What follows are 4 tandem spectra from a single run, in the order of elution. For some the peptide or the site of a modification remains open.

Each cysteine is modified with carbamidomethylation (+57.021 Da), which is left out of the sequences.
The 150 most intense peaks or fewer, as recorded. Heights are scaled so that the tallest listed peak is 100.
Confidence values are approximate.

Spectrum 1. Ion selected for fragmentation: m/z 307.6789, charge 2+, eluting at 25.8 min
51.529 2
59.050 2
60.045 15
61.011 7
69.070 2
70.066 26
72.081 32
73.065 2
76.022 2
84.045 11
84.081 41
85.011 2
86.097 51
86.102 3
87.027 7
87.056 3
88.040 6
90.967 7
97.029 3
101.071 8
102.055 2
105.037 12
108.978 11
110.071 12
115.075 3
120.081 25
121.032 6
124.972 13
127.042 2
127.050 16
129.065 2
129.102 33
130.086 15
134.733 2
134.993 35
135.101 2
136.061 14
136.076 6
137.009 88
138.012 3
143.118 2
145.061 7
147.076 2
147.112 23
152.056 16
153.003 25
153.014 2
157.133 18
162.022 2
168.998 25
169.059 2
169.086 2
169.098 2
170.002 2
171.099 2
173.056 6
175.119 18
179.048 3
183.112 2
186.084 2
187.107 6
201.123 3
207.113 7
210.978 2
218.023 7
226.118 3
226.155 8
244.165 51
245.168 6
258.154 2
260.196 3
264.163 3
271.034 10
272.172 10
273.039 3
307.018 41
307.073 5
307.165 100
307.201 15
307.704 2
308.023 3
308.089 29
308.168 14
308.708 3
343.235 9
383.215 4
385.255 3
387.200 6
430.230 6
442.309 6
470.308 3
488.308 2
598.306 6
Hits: unidentified
Observed mass: 613.343 Da

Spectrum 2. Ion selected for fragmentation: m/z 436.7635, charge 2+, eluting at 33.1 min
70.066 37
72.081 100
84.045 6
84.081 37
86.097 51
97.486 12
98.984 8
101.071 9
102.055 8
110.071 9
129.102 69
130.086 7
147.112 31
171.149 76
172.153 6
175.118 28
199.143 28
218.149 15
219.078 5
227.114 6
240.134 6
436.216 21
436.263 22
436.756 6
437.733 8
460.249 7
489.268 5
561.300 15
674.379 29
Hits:
1. VVLTQANK, probability 0.85
2. something unlisted, probability 0.15
Monoisotopic mass: 871.5127 Da | Observed mass: 871.512 Da
Peak assignments: 72.081 -> immonium V; 84.045 -> immonium Q-NH3; 84.081 -> immonium K-NH3; 86.097 -> immonium L/I; 101.071 -> immonium Q; 129.102 -> y1-H2O; 130.086 -> y1-NH3; 147.112 -> y1; 171.149 -> a2; 172.153 -> a2 isotope; 199.143 -> b2; 460.249 -> y4; 561.300 -> y5; 674.379 -> y6

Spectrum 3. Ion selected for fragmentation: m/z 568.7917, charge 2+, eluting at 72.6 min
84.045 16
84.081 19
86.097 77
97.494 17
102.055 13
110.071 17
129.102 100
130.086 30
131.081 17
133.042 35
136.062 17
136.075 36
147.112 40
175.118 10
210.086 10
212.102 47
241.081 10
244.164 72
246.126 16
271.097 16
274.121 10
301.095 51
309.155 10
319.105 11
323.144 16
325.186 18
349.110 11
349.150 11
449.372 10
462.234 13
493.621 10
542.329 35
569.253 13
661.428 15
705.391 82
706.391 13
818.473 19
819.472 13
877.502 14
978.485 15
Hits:
1. ASCLYGQLPK, probability 0.95
Monoisotopic mass: 1135.5696 Da | Observed mass: 1135.569 Da
Peak assignments: 84.045 -> immonium Q-NH3; 84.081 -> immonium K-NH3; 86.097 -> immonium L/I; 129.102 -> y1-H2O; 130.086 -> y1-NH3; 131.081 -> a2; 133.042 -> immonium C(cam); 136.075 -> immonium Y; 147.112 -> y1; 244.164 -> y2; 246.126 -> CL-CO internal; 274.121 -> CL internal; 301.095 -> b3-H2O; 319.105 -> b3; 349.150 -> YGQ internal; 462.234 -> LYGQ internal; 542.329 -> y5; 705.391 -> y6; 706.391 -> y6 isotope; 818.473 -> y7; 819.472 -> y7 isotope

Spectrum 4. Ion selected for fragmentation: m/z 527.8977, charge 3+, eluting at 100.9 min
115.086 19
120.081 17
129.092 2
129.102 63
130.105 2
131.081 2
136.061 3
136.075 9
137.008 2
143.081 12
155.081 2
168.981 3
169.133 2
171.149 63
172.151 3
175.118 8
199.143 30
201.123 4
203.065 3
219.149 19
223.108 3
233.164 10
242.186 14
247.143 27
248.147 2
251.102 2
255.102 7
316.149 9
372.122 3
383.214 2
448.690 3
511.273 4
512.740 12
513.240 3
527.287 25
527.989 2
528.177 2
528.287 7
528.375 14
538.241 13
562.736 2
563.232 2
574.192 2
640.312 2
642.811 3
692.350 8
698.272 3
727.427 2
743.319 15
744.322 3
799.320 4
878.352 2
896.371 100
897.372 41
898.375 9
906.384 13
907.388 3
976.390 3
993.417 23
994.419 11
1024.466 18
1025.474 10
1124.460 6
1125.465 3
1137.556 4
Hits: no peptide assigned
Observed mass: 1580.671 Da

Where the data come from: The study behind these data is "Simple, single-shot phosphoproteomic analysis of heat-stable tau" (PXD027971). Species listed for the study: Macaca mulatta and Rattus norvegicus. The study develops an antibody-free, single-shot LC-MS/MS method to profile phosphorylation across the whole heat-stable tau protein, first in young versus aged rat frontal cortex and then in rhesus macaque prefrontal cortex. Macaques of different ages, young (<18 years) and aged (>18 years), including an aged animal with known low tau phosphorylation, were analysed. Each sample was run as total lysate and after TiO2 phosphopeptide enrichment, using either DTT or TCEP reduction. Recorded for this sample: material: dorsolateral prefrontal cortex; time: 7 years of age; age group: young; extract: heat-stable fraction, total lysate (unenriched). Protein cleavage by trypsin. Data were collected on Q Exactive.